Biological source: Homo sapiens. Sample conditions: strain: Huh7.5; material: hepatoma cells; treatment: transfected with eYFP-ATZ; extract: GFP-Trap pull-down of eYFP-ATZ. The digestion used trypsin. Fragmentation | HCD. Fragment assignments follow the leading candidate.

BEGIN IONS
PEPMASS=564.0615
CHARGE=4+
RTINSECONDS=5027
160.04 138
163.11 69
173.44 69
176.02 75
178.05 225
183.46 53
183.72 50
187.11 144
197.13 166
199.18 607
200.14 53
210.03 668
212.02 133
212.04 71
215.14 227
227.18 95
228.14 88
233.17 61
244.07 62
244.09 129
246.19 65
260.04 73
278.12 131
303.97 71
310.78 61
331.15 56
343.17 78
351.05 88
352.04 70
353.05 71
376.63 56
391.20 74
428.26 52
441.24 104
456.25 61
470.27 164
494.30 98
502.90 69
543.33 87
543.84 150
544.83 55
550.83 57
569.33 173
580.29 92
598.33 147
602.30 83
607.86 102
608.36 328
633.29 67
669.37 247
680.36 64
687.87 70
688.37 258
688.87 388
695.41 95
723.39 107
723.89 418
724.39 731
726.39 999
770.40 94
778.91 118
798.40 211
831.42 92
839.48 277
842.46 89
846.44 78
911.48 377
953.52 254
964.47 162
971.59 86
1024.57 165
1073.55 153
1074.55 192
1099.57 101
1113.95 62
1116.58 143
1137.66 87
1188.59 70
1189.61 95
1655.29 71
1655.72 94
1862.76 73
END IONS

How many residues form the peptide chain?
Number of residues: 20.

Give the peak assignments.
- y(2), 246.19
- y(4), 470.27
- y(5), 598.33
- y(6), 669.37
- y(7), 726.39
- y(8), 839.48
- y(9), 953.52
- y(10), 1116.58
- y(14)++, 778.91
- b(2), 227.18
- b(5), 569.33
- b(9), 1024.57
- b(10), 1137.66
- y(10)-NH3, 1099.57
- y(14)-NH3++, 770.40
- a(2), 199.18
- int. NEV, 343.17
- int. IYN, 391.20
- int. PTEI, 441.24
- int. INEV, 456.25

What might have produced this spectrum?
* IINEVKPTEIYNLGAQSHVK (0.99)

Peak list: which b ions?
b2, b5, b9 and b10.

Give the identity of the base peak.
The peak at m/z 726.39 is assigned to y(7), which represents the last 7 residues (GAQSHVK), charge 1+.